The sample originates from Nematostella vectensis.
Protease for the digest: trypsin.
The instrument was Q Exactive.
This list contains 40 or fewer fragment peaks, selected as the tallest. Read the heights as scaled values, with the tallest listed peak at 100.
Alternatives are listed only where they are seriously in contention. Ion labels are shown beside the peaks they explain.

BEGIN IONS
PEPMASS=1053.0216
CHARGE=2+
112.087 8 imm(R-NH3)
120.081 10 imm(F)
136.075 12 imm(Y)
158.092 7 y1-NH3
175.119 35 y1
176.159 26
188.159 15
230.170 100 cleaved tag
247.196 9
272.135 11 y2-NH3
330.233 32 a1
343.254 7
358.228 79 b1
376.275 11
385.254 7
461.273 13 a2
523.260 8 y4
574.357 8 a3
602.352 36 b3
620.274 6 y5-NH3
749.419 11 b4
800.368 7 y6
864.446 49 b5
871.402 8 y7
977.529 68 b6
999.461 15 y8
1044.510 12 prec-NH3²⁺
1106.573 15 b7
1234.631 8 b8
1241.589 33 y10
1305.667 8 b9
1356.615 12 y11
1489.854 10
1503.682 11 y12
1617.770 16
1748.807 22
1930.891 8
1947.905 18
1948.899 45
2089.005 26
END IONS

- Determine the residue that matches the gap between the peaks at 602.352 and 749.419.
  Difference 147.067, in line with phenylalanine (F) (residue mass 147.068).

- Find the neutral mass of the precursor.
  Mass (neutral) 2104.029 Da, computed as (m/z − 1.00728) × 2.

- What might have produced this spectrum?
  (+229.16)-QMLFDLEQAYNSFNR (99%)

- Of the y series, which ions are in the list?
  y1, y4, y6, y7, y8, y10, y11 and y12.

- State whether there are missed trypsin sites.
  The peptide contains none.

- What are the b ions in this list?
  b1, b3, b4, b5, b6, b7, b8 and b9.